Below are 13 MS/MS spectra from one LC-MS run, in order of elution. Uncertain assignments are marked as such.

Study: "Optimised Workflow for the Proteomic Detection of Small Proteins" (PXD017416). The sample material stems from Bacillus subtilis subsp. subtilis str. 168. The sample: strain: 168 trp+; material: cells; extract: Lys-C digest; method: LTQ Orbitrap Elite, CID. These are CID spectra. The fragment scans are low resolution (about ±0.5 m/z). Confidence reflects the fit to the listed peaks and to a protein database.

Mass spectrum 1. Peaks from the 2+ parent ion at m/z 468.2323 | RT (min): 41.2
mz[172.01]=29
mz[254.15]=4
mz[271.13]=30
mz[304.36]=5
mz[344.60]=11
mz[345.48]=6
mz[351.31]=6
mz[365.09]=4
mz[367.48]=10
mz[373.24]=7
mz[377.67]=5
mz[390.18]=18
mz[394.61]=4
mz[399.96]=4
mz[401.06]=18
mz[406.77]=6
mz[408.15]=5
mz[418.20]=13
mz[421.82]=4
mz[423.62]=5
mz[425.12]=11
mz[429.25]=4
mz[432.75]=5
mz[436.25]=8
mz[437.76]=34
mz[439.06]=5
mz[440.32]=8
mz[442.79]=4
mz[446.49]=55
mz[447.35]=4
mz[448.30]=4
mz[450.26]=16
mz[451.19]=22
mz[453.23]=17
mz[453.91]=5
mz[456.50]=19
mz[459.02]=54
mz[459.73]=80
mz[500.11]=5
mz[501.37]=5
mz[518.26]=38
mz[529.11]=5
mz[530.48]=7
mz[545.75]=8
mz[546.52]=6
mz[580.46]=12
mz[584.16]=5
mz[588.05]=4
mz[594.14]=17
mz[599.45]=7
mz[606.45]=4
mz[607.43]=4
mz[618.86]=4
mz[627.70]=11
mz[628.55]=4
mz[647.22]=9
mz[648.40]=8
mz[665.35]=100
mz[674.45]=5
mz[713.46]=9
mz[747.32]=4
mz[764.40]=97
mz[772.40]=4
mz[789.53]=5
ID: [Carbamyl]-QVFQNEK
Reliability: 0.85
Assignments: y5+ 665.35, y6+ 764.40, p-H2O++ 459.02, y4+ 518.26, b2+ 271.13, b1+ 172.01, b3-NH3+ 401.06, y3+ or a3+ 390.18, b3+ 418.20, y5-H2O+ 647.22, y3-NH3+ 373.24, y6-NH3+ 747.32, b6-NH3+ 772.40, b2-NH3+ 254.15

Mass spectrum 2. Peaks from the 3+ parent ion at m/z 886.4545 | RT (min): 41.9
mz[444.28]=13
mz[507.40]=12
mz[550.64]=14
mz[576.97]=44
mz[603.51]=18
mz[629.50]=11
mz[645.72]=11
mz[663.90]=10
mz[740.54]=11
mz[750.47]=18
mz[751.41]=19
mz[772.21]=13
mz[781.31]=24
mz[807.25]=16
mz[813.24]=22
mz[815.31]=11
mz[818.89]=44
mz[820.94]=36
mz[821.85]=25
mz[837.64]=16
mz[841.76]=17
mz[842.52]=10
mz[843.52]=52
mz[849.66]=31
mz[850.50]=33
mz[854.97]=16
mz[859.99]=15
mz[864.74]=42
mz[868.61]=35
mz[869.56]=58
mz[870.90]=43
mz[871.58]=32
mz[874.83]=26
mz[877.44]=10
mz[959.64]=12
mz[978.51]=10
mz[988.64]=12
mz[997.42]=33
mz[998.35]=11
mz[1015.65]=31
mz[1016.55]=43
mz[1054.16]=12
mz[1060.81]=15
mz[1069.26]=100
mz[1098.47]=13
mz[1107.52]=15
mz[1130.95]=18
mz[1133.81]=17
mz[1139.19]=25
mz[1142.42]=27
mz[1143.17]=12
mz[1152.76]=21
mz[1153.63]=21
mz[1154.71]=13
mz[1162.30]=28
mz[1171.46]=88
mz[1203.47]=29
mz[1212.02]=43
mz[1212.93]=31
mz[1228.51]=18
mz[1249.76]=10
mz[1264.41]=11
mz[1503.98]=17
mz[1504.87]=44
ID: TTIGFGSPN[Deamidated]RAGTSGVHGAPLGKEESK via the M+1 peak
Reliability: 0.50
Not ruled out: TTIGFGSPNRAGTSGVHGAPLGKEESK via the M+2 peak (prob. 0.05)
The 1 Da shift has two readings: isotope or deamidation.
Assignments for the leading candidate: y22++ 1069.26, y24++ 1171.46, b16+ 1504.87, y11++ 576.97, y25+++ 818.89, b25++ 1212.02, y20++ 997.42, y10+ 1015.65, y24-H2O++ 1162.30, y24+++ 781.31, y11+ 1152.76, y23-H2O++ 1133.81, b26+++ 837.64, y8++ 444.28

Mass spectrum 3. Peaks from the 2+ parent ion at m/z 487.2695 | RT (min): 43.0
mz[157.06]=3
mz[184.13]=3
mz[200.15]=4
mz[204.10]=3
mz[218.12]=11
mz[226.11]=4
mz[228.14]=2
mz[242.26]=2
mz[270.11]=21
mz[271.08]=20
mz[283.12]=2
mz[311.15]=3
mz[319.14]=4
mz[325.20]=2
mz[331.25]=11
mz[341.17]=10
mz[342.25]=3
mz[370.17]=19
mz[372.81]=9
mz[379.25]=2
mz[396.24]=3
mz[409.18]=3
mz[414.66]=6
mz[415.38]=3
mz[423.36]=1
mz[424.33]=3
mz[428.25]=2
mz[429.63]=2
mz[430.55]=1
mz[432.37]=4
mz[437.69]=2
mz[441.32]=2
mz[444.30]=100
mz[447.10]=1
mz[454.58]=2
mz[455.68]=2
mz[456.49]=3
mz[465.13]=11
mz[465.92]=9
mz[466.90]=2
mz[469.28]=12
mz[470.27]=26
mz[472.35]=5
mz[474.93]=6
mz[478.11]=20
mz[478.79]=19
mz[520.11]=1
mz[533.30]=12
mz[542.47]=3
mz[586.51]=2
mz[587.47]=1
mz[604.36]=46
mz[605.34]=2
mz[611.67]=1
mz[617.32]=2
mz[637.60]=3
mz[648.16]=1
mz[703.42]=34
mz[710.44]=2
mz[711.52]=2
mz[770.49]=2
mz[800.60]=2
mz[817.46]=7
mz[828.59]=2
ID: [Carbamidomethyl]-VNVATIDGK
Reliability: 0.85
Assignments: y6+ 604.36, y7+ 703.42, p-H2O++ 478.11, b3+ 370.17, y5+ 533.30, y8+ 817.46, y4+ 432.37, y3+ 319.14, y2+ 204.10, b4-NH3+ 424.33, b1+ 157.06, y6+ isotope 605.34

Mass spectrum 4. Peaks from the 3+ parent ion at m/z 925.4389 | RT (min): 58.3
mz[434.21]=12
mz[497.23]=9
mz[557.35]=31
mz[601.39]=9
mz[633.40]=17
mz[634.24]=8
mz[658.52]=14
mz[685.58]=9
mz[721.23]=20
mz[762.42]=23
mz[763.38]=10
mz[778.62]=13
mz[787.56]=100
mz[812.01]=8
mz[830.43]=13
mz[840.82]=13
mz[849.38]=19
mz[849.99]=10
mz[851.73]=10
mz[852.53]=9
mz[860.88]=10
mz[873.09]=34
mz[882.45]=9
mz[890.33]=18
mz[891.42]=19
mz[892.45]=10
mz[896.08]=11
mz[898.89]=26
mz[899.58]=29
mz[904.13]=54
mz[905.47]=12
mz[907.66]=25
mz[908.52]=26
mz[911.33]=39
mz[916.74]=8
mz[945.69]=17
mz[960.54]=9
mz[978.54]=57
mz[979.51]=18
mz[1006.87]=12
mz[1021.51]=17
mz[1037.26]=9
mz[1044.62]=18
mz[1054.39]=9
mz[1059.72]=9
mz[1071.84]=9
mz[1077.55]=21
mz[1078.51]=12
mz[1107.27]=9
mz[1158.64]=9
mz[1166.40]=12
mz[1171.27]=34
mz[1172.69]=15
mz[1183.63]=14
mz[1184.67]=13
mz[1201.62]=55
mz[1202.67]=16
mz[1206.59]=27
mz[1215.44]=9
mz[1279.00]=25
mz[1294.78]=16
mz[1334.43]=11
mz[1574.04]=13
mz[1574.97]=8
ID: none found

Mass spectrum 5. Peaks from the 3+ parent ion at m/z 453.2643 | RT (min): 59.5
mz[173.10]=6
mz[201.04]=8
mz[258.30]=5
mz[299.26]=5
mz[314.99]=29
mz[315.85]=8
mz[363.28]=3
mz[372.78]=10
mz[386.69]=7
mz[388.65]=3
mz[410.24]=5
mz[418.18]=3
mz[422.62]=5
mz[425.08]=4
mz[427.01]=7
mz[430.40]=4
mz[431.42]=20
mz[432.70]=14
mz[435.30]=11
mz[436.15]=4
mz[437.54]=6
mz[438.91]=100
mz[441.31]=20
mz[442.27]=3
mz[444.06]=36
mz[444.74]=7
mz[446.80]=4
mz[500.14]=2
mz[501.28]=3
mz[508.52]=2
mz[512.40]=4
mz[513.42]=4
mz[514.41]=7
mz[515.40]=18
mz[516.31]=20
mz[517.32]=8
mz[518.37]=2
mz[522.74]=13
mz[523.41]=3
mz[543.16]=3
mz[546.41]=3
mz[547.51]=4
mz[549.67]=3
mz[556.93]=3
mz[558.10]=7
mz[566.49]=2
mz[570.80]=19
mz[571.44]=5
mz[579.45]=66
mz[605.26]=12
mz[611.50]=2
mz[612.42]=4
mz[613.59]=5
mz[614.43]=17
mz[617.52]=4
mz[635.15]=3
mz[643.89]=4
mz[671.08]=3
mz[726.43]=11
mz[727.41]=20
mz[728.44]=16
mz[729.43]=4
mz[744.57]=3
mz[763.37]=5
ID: AEIK[Carbamyl]EILQRSK
Reliability: 0.85
Assignments: y9++ 579.45, b6+ 727.41, b5+ 614.43, y8++ 522.74, y6-H2O+ 726.43, y6++ 372.78, b2+ 201.04, a2+ 173.10, y6+ 744.57

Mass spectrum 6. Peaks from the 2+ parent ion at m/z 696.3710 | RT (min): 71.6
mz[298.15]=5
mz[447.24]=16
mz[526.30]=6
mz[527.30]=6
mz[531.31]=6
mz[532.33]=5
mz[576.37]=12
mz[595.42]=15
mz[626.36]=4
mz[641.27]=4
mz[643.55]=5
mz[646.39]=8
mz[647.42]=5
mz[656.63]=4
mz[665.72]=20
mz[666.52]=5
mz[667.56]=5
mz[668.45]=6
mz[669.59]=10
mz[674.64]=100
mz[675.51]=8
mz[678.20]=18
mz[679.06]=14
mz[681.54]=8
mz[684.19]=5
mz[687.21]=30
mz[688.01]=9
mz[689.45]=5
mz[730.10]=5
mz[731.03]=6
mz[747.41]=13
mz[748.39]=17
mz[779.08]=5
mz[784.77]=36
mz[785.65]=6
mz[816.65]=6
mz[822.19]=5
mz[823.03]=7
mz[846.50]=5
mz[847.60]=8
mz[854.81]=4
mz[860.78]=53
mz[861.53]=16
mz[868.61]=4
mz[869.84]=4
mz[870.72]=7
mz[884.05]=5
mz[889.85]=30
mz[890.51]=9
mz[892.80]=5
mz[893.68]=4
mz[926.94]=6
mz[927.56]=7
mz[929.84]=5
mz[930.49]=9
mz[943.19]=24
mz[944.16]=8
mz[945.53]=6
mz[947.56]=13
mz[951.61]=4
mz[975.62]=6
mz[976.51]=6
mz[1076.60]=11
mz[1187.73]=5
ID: TTLESK[Carbamyl]IESVNK
Reliability: 0.90
Assignments: p-H2O++ 687.21, y4+ 447.24, y10++ 595.42, y8+ 947.56, y5+ 576.37, y9+ 1076.60, y8-NH3+ 930.49, b8-H2O+ 927.56, b8+ 945.53, b3-H2O+ 298.15, y6+ 689.45, b5+ 532.33

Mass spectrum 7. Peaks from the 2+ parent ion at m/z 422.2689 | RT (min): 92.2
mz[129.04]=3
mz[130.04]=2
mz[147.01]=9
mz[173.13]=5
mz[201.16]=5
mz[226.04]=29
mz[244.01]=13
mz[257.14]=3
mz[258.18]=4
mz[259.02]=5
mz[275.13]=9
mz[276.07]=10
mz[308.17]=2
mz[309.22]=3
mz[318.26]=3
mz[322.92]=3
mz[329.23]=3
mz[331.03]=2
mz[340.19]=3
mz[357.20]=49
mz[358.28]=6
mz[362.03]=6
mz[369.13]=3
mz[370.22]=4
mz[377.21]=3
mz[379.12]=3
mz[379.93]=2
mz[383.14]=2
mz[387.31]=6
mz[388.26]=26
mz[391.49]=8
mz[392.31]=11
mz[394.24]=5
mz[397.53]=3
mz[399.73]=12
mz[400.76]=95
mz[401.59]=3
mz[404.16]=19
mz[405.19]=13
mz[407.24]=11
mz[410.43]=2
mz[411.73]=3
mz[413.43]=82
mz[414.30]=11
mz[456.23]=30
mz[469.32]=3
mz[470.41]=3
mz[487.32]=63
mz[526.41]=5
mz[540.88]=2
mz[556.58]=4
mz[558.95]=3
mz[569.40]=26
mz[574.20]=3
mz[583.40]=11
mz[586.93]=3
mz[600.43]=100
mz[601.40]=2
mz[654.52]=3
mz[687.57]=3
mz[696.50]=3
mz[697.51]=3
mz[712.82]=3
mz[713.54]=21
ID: [Carbamyl]-SILVLQK
Reliability: 0.90
Assignments: y5+ 600.43, p-H2O++ 413.43, y4+ 487.32, b3+ 357.20, b4+ 456.23, b2-H2O+ 226.04, y3+ 388.26, b5+ 569.40, y6+ 713.54, b2+ or y4++ 244.01, y5-NH3+ 583.40, y1+ 147.01, y2+ 275.13, b3+ isotope 358.28, y3-H2O+ 370.22, y2-NH3+ 258.18, y4-H2O+ 469.32, b6+ 697.51, a3+ 329.23, y6-NH3+ 696.50, y2-H2O+ 257.14, y5+ isotope 601.40

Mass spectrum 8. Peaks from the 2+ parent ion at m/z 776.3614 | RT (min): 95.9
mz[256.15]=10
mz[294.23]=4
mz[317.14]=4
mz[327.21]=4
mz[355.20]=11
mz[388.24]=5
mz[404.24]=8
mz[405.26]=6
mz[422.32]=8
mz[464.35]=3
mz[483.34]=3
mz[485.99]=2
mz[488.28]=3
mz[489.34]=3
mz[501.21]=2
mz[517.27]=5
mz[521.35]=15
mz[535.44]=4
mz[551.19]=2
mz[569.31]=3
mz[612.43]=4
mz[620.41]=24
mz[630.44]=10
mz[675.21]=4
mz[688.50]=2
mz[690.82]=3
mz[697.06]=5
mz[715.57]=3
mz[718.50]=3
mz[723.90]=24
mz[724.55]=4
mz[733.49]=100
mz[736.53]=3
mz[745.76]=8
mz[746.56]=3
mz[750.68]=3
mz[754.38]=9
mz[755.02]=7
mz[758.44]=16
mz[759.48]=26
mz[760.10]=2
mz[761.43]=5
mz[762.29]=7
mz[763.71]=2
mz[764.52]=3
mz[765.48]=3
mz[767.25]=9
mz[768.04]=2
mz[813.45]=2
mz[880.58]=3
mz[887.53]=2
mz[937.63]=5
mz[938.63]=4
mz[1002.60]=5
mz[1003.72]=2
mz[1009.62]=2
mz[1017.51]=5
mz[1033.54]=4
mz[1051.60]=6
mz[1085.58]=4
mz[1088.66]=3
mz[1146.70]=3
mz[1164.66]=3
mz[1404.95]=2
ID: [Carbamyl]-AAMALNC[Carbamidomethyl]EIATDTK
Reliability: 0.40
Assignments: y7-H2O+ 759.48, b7-NH3+ 758.44, y6-H2O+ 630.44, p-H2O++ 767.25, y9+ 1051.60, b4+ 388.24, y8+ 937.63, b9+ 1017.51, y9-H2O+ 1033.54, y5+ 535.44, b3+ 317.14, b5-H2O+ 483.34, y10+ 1164.66, b10+ 1088.66, y10-H2O+ 1146.70, y4+ 464.35, b5+ 501.21, b8-NH3+ 887.53

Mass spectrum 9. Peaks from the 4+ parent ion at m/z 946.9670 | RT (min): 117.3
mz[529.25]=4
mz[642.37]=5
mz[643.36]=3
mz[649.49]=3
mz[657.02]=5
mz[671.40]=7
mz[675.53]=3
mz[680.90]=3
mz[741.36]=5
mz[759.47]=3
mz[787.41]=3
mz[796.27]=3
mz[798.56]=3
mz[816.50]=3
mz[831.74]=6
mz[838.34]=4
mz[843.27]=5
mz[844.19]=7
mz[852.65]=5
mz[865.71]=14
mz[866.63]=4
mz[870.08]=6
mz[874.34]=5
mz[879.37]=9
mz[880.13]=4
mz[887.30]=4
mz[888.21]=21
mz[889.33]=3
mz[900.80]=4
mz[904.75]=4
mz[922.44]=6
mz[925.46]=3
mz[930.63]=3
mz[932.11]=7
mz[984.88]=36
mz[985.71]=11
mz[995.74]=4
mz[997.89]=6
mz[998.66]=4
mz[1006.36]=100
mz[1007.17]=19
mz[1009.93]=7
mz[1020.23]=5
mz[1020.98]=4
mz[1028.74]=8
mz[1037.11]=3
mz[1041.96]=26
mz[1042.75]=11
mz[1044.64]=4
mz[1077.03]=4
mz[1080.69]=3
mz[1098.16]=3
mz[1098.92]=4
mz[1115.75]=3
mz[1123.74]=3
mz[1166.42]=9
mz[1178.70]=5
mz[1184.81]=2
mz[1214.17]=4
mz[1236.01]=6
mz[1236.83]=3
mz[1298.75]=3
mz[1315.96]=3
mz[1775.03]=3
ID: EC[Carbamidomethyl]QELVERTGIDC[Carbamidomethyl]LAPALGSVHGPYK[Carbamyl]GEPNLGFK
Reliability: 0.30
Assignments: y19++ 1006.36, y20++ 1041.96, b15++ or b7+ 888.21, y16++ 865.71, y32+++ 1166.42, b18++ 1028.74, b6-H2O+ 741.36, b8+ 1044.64, b4-H2O+ 529.25, y21++ 1098.16, b6+ 759.47

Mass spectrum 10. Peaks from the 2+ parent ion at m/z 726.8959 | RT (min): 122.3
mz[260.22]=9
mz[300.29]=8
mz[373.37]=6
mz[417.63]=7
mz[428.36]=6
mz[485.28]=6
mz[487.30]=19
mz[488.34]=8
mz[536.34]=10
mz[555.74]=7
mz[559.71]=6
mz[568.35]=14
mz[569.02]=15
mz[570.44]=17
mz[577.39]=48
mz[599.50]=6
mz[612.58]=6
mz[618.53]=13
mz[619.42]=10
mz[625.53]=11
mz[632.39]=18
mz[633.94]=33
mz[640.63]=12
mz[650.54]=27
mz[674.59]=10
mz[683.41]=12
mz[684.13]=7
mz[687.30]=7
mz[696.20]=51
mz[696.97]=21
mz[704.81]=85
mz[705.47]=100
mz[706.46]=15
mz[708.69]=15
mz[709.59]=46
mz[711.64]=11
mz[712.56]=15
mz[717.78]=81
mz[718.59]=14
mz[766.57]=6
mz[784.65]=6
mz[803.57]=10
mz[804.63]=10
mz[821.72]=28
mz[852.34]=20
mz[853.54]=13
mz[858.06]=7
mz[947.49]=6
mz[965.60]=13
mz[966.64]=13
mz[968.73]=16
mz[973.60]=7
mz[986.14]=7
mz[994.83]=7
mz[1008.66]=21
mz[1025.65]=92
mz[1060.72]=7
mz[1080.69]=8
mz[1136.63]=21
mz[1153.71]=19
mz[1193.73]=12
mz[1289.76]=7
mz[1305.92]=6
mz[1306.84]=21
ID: DAIQGFK[Carbamyl]NYLLK
Reliability: 0.90
Assignments: y8+ 1025.65, p-H2O++ 717.78, y9++ 577.39, y10++ 633.94, y6+ 821.72, y5+ 650.54, b11+ 1306.84, y8-NH3+ 1008.66, y9+ 1153.71, b6+ 632.39, y7+ 968.73, b10+ 1193.73, y4+ 536.34, b7+ 803.57, y2+ 260.22, b9+ 1080.69, b3+ 300.29, b11-NH3+ 1289.76, b5+ 485.28, y3+ 373.37, b4+ 428.36

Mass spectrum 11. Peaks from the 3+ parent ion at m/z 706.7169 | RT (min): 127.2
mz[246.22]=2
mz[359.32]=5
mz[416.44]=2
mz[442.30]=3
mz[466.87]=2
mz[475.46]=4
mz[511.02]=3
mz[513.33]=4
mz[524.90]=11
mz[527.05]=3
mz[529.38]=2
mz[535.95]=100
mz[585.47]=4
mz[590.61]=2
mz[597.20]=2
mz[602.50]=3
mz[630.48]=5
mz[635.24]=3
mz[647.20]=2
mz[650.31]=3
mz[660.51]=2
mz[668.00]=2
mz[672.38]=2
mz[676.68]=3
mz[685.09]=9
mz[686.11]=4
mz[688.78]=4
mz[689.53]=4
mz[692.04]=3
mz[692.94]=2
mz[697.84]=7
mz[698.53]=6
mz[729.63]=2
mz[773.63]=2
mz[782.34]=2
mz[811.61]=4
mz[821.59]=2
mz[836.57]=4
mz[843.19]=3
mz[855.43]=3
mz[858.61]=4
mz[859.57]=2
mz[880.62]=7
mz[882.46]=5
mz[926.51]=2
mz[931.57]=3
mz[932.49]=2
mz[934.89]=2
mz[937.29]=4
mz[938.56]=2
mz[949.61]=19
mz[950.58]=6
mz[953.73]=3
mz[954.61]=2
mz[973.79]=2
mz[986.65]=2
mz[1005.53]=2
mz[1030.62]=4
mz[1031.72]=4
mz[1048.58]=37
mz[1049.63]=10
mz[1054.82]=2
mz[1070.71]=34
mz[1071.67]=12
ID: [Carbamyl]-SYIDKGELVPDEVTIGIVK
Reliability: 0.70
Not ruled out: SYIDK[Carbamyl]GELVPDEVTIGIVK (prob. 0.15)
The doubt is over which residue is modified.
Assignments for the leading candidate: y10++ 535.95, b9+ 1048.58, y10+ 1070.71, b8+ 949.61, y10+ isotope 1071.67, b9++ 524.90, b9+ isotope 1049.63, b16++ 880.62, b8+ isotope 950.58, y3+ 359.32, y6+ 630.48, b7+ 836.57, b17++ 937.29, y8+ 858.61, y11++ 585.47, b9-H2O+ 1030.62, b5+ 650.31, b8-H2O+ 931.57, y7+ 729.63, y8+ isotope 859.57

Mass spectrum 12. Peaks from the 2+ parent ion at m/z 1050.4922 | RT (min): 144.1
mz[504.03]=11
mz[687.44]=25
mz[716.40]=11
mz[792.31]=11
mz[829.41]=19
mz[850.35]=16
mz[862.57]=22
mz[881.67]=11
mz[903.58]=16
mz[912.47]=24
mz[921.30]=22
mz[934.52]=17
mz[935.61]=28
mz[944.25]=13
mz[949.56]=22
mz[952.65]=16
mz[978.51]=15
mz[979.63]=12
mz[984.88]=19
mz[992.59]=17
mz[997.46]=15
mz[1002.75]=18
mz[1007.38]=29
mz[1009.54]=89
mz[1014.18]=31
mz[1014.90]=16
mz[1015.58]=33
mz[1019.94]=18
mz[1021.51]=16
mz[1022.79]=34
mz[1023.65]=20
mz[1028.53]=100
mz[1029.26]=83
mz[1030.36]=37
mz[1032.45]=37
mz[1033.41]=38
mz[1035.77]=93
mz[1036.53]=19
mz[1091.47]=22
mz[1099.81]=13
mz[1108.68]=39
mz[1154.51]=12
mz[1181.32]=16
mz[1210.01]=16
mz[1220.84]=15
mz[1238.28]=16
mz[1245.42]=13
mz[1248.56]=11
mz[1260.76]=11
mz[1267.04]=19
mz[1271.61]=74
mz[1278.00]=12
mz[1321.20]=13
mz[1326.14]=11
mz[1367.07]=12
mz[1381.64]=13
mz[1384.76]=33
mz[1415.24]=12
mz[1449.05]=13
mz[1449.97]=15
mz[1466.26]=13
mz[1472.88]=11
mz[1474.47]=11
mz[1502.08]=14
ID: [Carbamyl]-VNDSGSIIYVFDNEEDIK
Reliability: 0.40
Assignments: y8+ 1009.54, y10+ 1271.61, y9+ 1108.68, y11+ 1384.76, y7+ 862.57, b10+ or y9-NH3+ 1091.47, b8+ 829.41, b9+ 992.59, b7+ 716.40

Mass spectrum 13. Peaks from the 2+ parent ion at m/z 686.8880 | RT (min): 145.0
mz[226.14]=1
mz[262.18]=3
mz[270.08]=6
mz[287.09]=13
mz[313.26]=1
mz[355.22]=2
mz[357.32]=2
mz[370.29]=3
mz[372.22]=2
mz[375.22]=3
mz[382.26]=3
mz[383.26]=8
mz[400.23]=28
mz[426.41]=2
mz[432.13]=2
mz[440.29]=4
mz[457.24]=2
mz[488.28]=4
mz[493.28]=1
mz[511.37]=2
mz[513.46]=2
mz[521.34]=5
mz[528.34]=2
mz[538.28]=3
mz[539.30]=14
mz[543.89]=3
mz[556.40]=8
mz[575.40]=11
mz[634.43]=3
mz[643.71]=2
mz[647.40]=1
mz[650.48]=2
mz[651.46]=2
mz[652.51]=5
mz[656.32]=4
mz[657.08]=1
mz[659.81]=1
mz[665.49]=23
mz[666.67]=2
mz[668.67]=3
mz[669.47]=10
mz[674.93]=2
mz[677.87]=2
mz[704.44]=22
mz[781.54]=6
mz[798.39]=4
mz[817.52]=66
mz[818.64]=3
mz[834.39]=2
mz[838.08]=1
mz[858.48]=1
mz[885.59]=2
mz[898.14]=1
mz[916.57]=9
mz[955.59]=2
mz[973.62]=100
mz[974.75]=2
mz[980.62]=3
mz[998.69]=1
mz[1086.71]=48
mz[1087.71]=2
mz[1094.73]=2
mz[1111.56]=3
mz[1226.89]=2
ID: DK[Carbamyl]IGVIESLLDK
Reliability: 0.85
Assignments: y9+ 973.62, y7+ 817.52, y10+ 1086.71, b3+ 400.23, y6+ 704.44, b5-NH3+ 539.30, b2+ 287.09, y5+ 575.40, b6+ 669.47, y8+ 916.57, b3-NH3+ 383.26, b5+ 556.40, b2-NH3+ 270.08, b7-NH3+ 781.54, b6-NH3+ 652.51, y4+ 488.28, b7+ 798.39, b4-NH3+ 440.29, y3+ 375.22, y2+ 262.18, b5-H2O+ 538.28, b9-H2O+ 980.62, y10++ 543.89, y7+ isotope 818.64, b3-H2O+ 382.26, b10+ 1111.56, a5+ 528.34, y9+ isotope 974.75, b8+ 885.59, b10-NH3+ 1094.73, b4+ 457.24, b6-H2O+ 651.46, y10+ isotope 1087.71